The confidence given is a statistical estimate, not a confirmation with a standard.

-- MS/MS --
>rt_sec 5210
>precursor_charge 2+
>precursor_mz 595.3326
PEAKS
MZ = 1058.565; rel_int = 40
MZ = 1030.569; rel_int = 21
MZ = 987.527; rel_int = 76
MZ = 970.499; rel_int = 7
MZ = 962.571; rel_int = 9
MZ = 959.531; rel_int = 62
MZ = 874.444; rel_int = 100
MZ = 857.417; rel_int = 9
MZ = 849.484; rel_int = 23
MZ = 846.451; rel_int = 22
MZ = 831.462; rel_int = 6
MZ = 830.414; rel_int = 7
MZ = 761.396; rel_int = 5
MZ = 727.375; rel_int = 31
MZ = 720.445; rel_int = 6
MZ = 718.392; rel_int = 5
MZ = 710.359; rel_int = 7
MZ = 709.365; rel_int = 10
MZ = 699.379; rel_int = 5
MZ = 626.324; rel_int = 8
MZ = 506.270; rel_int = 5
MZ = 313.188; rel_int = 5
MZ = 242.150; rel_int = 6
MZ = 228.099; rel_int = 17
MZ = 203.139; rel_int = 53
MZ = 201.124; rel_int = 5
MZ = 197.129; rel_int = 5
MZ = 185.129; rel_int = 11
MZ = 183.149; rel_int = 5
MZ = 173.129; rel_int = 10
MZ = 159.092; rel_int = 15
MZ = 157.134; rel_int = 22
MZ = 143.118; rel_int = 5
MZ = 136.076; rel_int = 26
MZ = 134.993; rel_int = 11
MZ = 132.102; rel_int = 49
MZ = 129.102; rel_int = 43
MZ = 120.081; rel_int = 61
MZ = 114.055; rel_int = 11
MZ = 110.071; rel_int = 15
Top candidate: [Acetyl]-ANLERTFIAI
Match probability: 99%
Other candidates: -
Calculated mass: 1188.6503 Da | Precursor error: +0.3 ppm | Explained intensity: 76% | Bonds covered: 9 of 9 | Protein's organism: Homo sapiens | Precursor neutral mass: 1188.651 Da | Order not fixed by the main ion series: none
Identified fragments: b7 at 874.444 | b8 at 987.527 | a8 at 959.531 | imm(F) at 120.081 | y2 at 203.139 | y1 at 132.102 | b9 at 1058.565 | b6 at 727.375 | y7 at 849.484 | a7 at 846.451 | a9 at 1030.569 | b2 at 228.099 | y2-H2O at 185.129 | b1 at 114.055 | b6-H2O at 709.365 | b7-NH3 at 857.417 | y8 at 962.571 | b5 at 626.324 | b8-NH3 at 970.499 | y6 at 720.445 | a3 at 313.188 | a6 at 699.379

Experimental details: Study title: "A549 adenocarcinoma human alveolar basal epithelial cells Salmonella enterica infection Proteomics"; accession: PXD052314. The study's record names Escherichia coli and Homo sapiens. Experimental condition: strain: A549; material: cells. The peptides were analyzed without enzymatic digestion. Fragmentation by HCD; spectra measured on Orbitrap Exploris 480.